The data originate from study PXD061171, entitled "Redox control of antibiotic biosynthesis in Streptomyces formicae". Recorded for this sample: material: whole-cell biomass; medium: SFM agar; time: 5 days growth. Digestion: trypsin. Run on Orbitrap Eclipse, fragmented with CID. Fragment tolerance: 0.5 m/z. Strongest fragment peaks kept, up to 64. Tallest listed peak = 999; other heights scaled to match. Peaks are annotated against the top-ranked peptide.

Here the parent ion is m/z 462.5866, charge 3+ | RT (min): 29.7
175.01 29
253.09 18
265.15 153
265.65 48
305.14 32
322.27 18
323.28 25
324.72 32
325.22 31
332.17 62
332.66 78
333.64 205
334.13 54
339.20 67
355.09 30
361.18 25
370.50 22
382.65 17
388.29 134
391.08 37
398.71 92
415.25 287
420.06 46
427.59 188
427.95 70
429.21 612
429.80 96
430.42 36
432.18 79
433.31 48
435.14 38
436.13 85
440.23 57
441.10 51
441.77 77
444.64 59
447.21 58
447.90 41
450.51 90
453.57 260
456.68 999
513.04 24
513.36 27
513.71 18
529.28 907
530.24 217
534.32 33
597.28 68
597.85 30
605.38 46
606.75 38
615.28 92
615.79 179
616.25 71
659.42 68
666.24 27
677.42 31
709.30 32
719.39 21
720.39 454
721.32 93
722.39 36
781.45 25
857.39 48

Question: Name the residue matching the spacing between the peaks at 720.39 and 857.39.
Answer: Observed difference: 137.00. Matching residue: histidine (H). Residue mass: 137.06.

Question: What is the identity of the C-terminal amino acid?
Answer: That is arginine (R).

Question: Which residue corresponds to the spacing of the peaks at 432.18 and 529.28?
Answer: The interval measures 97.10 and matches proline (P), residue mass 97.05.

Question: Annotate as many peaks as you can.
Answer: 175.01 y1 +R, 361.18 y3 +SV, 432.18 y4 +A, 529.28 y5 +P, 265.15 y5++, 666.24 y6 +H, 333.64 y6++, 781.45 y7 +D, 447.21 b2 +[TMTpro]-AA, 534.32 b3 +S, 605.38 b4 +A, 720.39 b5 +D, 857.39 b6 +H, 429.21 b6++, 513.36 b8++ +PA, 415.25 y4-NH3, 456.68 precursor-H2O+++, 530.24 y5 iso1, 721.32 b5 iso1

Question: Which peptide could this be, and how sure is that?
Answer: [TMTpro]-AASADHPASVR (0.99)